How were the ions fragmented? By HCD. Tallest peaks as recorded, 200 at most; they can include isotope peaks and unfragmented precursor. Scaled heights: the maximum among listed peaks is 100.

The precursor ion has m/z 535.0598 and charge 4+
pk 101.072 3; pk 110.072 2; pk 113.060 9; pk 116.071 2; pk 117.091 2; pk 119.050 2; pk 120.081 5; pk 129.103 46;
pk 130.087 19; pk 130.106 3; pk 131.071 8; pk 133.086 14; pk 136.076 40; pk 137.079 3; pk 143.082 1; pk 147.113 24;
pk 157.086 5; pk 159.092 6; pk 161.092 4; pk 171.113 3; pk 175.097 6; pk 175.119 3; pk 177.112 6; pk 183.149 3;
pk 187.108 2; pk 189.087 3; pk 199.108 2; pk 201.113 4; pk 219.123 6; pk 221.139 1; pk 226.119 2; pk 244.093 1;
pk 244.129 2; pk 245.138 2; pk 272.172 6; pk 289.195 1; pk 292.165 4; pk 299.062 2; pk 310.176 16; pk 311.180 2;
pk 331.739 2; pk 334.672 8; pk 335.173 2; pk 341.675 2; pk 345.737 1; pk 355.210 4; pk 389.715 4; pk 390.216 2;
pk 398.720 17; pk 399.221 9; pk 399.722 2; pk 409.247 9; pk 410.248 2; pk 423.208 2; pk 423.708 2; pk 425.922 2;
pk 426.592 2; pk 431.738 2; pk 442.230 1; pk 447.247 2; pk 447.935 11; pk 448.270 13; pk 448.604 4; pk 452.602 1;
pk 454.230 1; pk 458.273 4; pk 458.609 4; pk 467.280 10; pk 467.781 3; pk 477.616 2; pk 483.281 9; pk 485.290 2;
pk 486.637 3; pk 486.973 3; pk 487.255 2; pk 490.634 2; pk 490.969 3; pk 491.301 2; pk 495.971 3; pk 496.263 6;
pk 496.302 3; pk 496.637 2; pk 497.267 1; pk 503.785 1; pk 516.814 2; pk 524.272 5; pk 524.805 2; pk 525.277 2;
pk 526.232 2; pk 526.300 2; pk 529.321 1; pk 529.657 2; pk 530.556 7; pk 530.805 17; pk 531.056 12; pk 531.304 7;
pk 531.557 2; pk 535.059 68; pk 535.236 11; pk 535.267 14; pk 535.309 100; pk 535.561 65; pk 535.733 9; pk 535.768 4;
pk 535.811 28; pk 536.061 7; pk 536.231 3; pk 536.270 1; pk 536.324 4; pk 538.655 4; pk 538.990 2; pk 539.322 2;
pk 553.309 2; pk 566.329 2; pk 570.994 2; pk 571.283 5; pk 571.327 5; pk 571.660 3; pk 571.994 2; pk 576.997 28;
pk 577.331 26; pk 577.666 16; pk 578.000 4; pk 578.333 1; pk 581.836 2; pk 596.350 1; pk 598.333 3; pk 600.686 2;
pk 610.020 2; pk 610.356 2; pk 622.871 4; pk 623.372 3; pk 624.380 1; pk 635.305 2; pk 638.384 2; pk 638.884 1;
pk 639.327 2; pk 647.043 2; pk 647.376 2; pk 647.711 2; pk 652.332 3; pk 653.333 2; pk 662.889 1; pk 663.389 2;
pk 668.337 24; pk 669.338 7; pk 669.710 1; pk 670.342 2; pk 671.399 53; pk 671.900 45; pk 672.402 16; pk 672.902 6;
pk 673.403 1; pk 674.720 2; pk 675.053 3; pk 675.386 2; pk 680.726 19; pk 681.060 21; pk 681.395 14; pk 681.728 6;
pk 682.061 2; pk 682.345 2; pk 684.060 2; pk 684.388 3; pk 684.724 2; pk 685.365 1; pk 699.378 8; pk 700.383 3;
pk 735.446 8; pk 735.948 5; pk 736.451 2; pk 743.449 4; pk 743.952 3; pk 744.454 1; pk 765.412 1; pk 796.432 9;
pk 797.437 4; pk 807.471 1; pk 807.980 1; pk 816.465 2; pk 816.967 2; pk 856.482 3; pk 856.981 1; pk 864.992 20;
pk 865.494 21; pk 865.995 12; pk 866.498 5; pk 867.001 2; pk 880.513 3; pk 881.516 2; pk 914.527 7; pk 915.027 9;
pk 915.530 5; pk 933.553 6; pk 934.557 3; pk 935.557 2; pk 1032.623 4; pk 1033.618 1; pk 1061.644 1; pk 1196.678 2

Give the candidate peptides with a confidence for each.
* PTRPTDKPLRLPLQDVYK (99%)

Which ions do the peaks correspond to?
imm(Q)	101.07
y1-H2O	129.10
y1-NH3	130.09
y1-H2O isotope	130.11
imm(Y)	136.08
imm(Y) isotope	137.08
y1	147.11
a2	171.11
b2	199.11
int. QD	244.09
int. DK	244.13
y2-H2O	292.17
y2	310.18
y2 isotope	311.18
b6^2	334.67
b6^2 isotope	335.17
b3	355.21
b7-H2O^2	389.72
b7-H2O^2 isotope	390.22
b7^2	398.72
b7^2 isotope	399.22
b7^2 2nd isotope	399.72
y3	409.25
y3 isotope	410.25
b11^3	425.92
y7^2	431.74
int. PTDK	442.23
b8^2	447.25
y11^3	447.94
y11^3 isotope	448.27
y11^3 2nd isotope	448.60
int. PLQD	454.23
b12^3	458.27
b12^3 isotope	458.61
y12^3	490.63
y12^3 isotope	490.97
y12^3 2nd isotope	491.30
b13^3	495.97
b13^3 isotope	496.30
b13^3 2nd isotope	496.64
b9^2	503.79
y4	524.27
y4 isotope	525.28
parent-H2O^4	530.56
parent-NH3^4	530.81
parent-NH3^4 isotope	531.06
parent-NH3^4 2nd isotope	531.30
parent-NH3^4 3rd isotope	531.56
parent^4	535.06
parent^4 isotope	535.31
parent^4 2nd isotope	535.56
parent^4 3rd isotope	535.81
b14^3	538.66
b14^3 isotope	538.99
b14^3 2nd isotope	539.32
b5	553.31
y9^2	566.33
b15^3	577.00
b15^3 isotope	577.33
b15^3 2nd isotope	577.67
b15^3 3rd isotope	578.00
b10^2	581.84
b16^3	610.02
b16^3 isotope	610.36
y10^2	622.87
y10^2 isotope	623.37
y5-NH3	635.31
b11^2	638.38
b11^2 isotope	638.88
y16^3	647.04
y16^3 isotope	647.38
y16^3 2nd isotope	647.71
y5	652.33
y5 isotope	653.33
y11-NH3^2	662.89
y11-NH3^2 isotope	663.39
b6	668.34
b6 isotope	669.34
b6 2nd isotope	670.34
y11^2	671.40
y11^2 isotope	671.90
y11^2 2nd isotope	672.40
y11^2 3rd isotope	672.90
y17^3	680.73
y17^3 isotope	681.06
y17^3 2nd isotope	681.40
y17^3 3rd isotope	681.73
y12^2	735.45
y12^2 isotope	735.95
y12^2 2nd isotope	736.45
b13^2	743.45
b13^2 isotope	743.95
b13^2 2nd isotope	744.45
y6	765.41
b7	796.43
b7 isotope	797.44
b15-NH3^2	856.48
b15-NH3^2 isotope	856.98
b15^2	864.99
b15^2 isotope	865.49
b15^2 2nd isotope	866.00
b15^2 3rd isotope	866.50
b16^2	914.53
b16^2 isotope	915.03
b16^2 2nd isotope	915.53